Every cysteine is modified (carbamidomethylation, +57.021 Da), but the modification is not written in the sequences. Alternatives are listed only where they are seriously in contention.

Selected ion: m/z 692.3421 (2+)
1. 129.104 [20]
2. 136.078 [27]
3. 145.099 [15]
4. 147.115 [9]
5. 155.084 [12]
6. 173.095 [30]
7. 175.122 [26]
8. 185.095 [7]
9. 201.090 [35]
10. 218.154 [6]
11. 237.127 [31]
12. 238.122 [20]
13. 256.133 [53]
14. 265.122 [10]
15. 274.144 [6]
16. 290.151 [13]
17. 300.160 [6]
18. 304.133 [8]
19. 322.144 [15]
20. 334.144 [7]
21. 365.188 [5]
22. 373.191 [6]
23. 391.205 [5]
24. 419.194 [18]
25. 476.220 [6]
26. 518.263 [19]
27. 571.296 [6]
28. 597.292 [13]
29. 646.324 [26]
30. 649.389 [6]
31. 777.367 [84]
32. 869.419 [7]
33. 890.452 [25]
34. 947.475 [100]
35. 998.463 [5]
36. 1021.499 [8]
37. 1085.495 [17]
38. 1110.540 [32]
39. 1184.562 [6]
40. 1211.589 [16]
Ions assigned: 175.122 is y_1; 290.151 is y_2; 419.194 is y_3; 518.263 is y_4; 646.324 is y_5; 777.367 is y_6; 890.452 is y_7; 947.475 is y_8; 1110.540 is y_9; 1211.589 is y_10; 173.095 is b_2; 274.144 is b_3; 597.292 is y_10-H2O(2+); 155.084 is b_2-H2O; 256.133 is b_3-H2O; 476.220 is b_5-H2O; 145.099 is a_2; 237.127 is internal TY-CO; 265.122 is internal TY; 304.133 is internal TYG-H2O; 322.144 is internal TYG; 136.078 is Imm-Y
First choice: ATTYGIMQVEDR
Certainty: 0.99
Chemical formula: C58H94N16O21S
Theoretical neutral mass: 1382.6500 Da
Matched intensity: 76%
Bonds covered: 10 of 11
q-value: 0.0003
Source protein: Large ribosomal subunit assembly factor BipA (typA, A0A1D2L7H3)
Protein positions: 500-511
Probably co-isolated: AEVSEEM[Oxidation]FDLAK (2+), giving 147.115 is y_1; 201.090 is b_2; 218.154 is y_2; 300.160 is b_3; 869.419 is y_7; 998.463 is y_8; 1085.495 is y_9; 1184.562 is y_10

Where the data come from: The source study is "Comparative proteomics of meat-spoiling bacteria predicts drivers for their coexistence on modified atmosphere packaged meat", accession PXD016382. Sample conditions: material: bacterial cells; medium: meat simulation medium; time: exponential growth phase. The protease here was trypsin. Instrument used: Q Exactive HF-X. Fragmentation used: HCD.